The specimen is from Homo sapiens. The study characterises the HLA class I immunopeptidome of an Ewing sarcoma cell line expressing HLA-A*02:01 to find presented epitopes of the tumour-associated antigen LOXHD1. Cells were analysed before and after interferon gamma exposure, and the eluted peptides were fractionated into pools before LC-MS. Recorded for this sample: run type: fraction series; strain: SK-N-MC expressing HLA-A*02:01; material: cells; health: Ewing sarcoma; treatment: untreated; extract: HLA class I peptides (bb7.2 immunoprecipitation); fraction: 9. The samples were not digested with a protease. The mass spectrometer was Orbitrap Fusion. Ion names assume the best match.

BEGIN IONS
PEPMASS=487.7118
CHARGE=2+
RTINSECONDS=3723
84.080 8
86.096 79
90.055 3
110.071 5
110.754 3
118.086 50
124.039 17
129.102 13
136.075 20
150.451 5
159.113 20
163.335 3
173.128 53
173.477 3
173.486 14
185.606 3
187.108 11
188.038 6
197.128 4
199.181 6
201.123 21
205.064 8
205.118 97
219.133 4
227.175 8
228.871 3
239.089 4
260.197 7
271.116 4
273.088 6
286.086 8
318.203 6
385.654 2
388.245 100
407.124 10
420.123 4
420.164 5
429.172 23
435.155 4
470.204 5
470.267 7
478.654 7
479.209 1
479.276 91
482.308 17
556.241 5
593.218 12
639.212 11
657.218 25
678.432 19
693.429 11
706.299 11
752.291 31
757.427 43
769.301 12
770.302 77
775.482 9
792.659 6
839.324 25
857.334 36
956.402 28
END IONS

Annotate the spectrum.
118.086 -> y1+ +V | 205.118 -> y2+ +S | 318.203 -> y3+ +L | 205.064 -> b2+ +GM(ox) | 407.124 -> b4+ +DS | 657.218 -> b6+ +SY | 770.302 -> b7+ +L | 857.334 -> b8+ +S | 187.108 -> y2-H2O+ | 593.218 -> b6-CH4SO+ | 639.212 -> b6-H2O+ | 706.299 -> b7-CH4SO+ | 752.291 -> b7-H2O+ | 839.324 -> b8-H2O+ | 173.128 -> int(LS-CO) | 201.123 -> int(LS) | 86.096 -> imm L/I | 136.075 -> imm Y

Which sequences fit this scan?
GM(ox)DSSYLSV - very strong

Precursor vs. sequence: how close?
Theoretical m/z 487.7104; mass error +2.9 ppm.